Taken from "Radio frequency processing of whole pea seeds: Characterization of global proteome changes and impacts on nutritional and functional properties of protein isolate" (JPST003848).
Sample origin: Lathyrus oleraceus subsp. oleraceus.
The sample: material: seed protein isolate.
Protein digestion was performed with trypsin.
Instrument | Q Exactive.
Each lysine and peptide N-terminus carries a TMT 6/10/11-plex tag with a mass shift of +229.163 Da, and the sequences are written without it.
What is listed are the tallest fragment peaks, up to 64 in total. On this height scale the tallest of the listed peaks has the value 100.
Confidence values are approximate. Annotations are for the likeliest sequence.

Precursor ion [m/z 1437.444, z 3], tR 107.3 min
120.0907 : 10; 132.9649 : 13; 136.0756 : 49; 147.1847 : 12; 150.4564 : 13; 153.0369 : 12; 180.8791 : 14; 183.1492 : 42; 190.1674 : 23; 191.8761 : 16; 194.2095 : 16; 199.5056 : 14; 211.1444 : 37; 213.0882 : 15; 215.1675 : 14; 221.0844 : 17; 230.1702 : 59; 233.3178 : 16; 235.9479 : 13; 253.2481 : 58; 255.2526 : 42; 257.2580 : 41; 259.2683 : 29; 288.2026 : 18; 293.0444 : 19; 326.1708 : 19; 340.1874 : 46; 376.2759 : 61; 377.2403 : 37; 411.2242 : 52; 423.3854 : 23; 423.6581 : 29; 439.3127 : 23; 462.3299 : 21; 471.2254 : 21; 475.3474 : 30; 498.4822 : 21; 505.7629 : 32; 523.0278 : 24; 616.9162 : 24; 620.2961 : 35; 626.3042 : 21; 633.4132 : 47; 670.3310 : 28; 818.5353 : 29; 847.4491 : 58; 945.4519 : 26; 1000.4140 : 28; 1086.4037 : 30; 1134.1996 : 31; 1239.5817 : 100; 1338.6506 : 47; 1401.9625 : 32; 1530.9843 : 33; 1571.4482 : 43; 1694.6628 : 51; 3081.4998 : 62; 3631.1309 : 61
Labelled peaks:
y1+ +K 376.2759
y2+ +V 475.3474
y4+ +SA 633.4132
b1+ +F 377.2403
b5+ 847.4491
b8+ +YND 1239.5817
b9+ +V 1338.6506
a2+ 462.3299
IDP internal 326.1708
PLE internal 340.1874
PLEA internal 411.2242
Imm-Y 136.0756
whole tag 230.1702
Leading candidate: FINNEYNDVYLVTTIDPIPLEALTLQETEVSAVK - 0.60
Neutral mass: 4309.310 Da